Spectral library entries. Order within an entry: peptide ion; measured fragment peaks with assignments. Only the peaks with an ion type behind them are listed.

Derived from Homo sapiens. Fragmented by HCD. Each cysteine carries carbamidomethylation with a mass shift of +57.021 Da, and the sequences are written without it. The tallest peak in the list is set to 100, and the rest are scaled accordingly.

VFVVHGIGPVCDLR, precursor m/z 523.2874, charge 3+
  110.072,47 imm. H
  120.081,100 imm. F
  127.087,17 internal GP-CO
  155.081,7 internal GP
  175.119,13 y1
  195.089,10 internal HG
  201.123,18 internal DL-CO
  219.150,63 a2
  229.119,8 internal DL
  237.134,7 internal VH
  247.144,30 b2
  288.203,62 y2
  336.202,14 internal VVH
  380.194,10 y6++
  393.224,10 internal VVHG
  403.229,23 y3
  562.287,41 y10++
  563.257,30 y4
  611.820,7 y11++
  639.362,7 b6
  661.356,13 y12++
  662.333,14 y5
  734.891,18 y13++
  759.381,13 y6
  809.472,13 b8
  816.405,35 y7
  929.486,10 y8
  986.508,34 y9
Assignment confidence: near certain

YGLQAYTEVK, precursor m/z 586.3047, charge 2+
  101.071,11 imm. Q
  102.055,4 imm. E
  129.102,23 y1-H2O
  130.086,23 y1-NH3
  136.076,100 imm. Y
  143.118,10 internal GL-CO
  147.113,38 y1
  171.113,8 internal GL
  193.097,9 a2
  213.086,4 internal TE-H2O
  221.092,40 b2
  231.097,5 internal TE
  242.150,13 internal LQ
  246.181,22 y2
  299.172,8 internal GLQ
  334.177,10 b3
  357.212,4 y3-H2O
  375.226,6 y3
  394.160,4 internal YTE
  410.714,7 y7-H2O++
  465.198,4 internal AYTE
  476.271,16 y4
  533.276,3 b5
  577.294,5 precursor-H2O++
  577.789,5 precursor-NH3++
  639.336,24 y5
  710.372,52 y6
  820.422,7 y7-H2O
  821.405,23 y7-NH3
  838.428,32 y7
  951.518,9 y8
  991.516,5 y9-NH3
  1008.536,26 y9
Assignment confidence: near certain

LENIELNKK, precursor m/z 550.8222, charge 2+
  129.103,9 y1-H2O
  130.087,4 y1-NH3
  147.113,8 y1
  200.140,11 internal NI-CO
  215.140,70 a2
  226.085,2 internal EN-H2O
  228.135,7 internal NI
  243.134,62 b2
  244.094,4 internal EN
  257.198,1 y2-H2O
  275.209,7 y2
  339.167,4 b3-H2O
  356.229,2 internal LNK
  357.178,40 b3
  372.225,2 y3-NH3
  372.736,2 y6++
  389.252,12 y3
  421.244,4 y7-NH3++
  429.757,38 y7++
  442.267,11 a4
  470.262,8 b4
  485.272,16 y8-H2O++
  494.279,25 y8++
  502.337,21 y4
  541.816,3 precursor-H2O++
  542.310,9 precursor-NH3++
  582.278,2 b5-NH3
  599.304,4 b5
  613.369,7 y5-H2O
  631.380,52 y5
  712.395,4 b6
  744.464,27 y6
  840.497,3 y7-H2O
  841.481,18 y7-NH3
  858.507,100 y7
  969.542,4 y8-H2O
  970.529,7 y8-NH3
  987.550,19 y8
Assignment confidence: near certain

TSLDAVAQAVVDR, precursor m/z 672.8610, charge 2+
  158.093,10 y1-NH3
  161.092,12 a2
  171.077,9 b2-H2O
  175.119,100 y1
  189.087,21 b2
  271.141,5 internal AQA
  284.160,15 b3-H2O
  286.140,6 internal DAV
  290.147,5 y2
  300.156,14 internal LDA
  314.172,5 internal VVD
  316.151,11 internal SLD
  385.209,65 internal AVVD
  387.186,5 internal SLDA
  389.215,11 y3
  417.198,10 b4
  470.225,9 b5-H2O
  488.234,5 b5
  488.282,9 y4
  559.320,22 y5
  687.380,27 y6
  758.416,82 y7
  857.484,43 y8
  928.522,38 y9
  1043.549,46 y10
  1156.636,8 y11
Assignment confidence: near certain